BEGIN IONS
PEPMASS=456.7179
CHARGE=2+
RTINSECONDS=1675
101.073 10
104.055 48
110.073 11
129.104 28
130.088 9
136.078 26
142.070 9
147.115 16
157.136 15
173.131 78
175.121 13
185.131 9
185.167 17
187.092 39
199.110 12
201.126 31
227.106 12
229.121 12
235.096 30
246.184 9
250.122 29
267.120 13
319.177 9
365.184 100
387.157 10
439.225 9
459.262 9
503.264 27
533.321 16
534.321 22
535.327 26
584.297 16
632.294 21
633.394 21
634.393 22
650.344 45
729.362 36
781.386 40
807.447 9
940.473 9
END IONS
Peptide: MMDSTTVK [confident, 98%]
Modifications: none
Precursor error: +13.1 ppm
Explained intensity: 21%
Cleavages seen: 4 of 7
Precursor neutral mass: 911.421 Da
Assigned peaks:
mz,ion
104.055,imm(M)
130.088,y1-NH3
147.115,y1
235.096,a2
246.184,y2
650.344,y6
781.386,y7

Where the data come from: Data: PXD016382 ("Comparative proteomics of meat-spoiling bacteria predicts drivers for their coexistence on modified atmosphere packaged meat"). Peptides were produced with trypsin as the protease. MS2 spectra: HCD, acquired on Q Exactive HF-X.